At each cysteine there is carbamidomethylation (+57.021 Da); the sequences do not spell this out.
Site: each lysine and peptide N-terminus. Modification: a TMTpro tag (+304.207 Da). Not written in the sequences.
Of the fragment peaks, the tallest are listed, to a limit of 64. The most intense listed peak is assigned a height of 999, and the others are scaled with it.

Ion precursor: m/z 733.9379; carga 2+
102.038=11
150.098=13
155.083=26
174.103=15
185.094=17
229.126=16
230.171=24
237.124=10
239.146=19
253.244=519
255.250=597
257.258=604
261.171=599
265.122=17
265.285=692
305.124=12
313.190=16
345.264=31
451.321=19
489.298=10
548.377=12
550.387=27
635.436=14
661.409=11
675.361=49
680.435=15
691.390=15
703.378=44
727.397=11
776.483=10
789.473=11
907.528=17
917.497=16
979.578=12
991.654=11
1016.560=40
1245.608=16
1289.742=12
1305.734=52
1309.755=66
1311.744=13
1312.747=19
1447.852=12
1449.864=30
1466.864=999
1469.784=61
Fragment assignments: 451.321 [y1], 550.387 [y2], 907.528 [y5], 489.298 [b2], 675.361 [b4], 917.497 [b6], 1016.560 [b7], 661.409 [y3-H2O], 1466.864 [prec]
Plausible peptides:
  PSADLEVK	fair, 70%
  something else	speculative, 30%

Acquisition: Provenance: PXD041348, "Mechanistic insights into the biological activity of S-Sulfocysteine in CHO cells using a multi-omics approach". Species of origin: Cricetulus griseus. Sample details: run type: fraction series; strain: CHO-K1 GS; material: cells; extract: tryptic peptides, high pH reversed-phase fraction; fraction: fraction 2. The peptides result from digestion with trypsin. MS used: timsTOF Pro.